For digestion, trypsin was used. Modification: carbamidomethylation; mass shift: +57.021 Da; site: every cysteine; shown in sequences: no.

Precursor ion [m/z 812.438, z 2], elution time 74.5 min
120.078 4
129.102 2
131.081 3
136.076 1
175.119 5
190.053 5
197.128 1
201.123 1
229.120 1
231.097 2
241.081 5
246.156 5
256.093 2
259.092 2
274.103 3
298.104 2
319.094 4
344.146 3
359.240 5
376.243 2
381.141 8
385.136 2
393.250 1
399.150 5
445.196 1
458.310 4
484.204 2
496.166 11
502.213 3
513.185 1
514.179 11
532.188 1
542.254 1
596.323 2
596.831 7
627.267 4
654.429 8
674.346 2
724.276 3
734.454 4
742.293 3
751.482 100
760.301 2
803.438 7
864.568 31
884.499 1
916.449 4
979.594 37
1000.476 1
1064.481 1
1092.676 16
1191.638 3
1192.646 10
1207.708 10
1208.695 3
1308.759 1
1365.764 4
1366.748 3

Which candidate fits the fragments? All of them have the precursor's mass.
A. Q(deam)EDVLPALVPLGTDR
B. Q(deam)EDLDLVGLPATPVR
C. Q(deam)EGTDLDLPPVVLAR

C, sequence Q(deam)EGTDLDLPPVVLAR.

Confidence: almost certain, 99%
Peak annotations:
* 751.482 = y7
* 979.594 = y9
* 864.568 = y8
* 1092.676 = y10
* 514.179 = b5-H2O
* 1207.708 = y11
* 654.429 = y6
* 359.240 = y3
* 175.119 = y1
* 246.156 = y2
* 399.150 = b4-H2O
* 241.081 = b2-H2O
* 458.310 = y4
* 1365.764 = y13
* 734.454 = y7-NH3
* 627.267 = b6-H2O
* 742.293 = b7-H2O
* 274.103 = internal-GTD
* 344.146 = internal-DLD
* 376.243 = y7++
* 256.093 = internal-GTD-H2O
* 760.301 = b7
* 259.092 = b2
* 298.104 = b3-H2O
* 231.097 = a2
* 393.250 = internal-PPVV
* 1308.759 = y12
* 201.123 = internal-DL-CO
* 532.188 = b5
* 229.120 = internal-DL
* 197.128 = internal-PV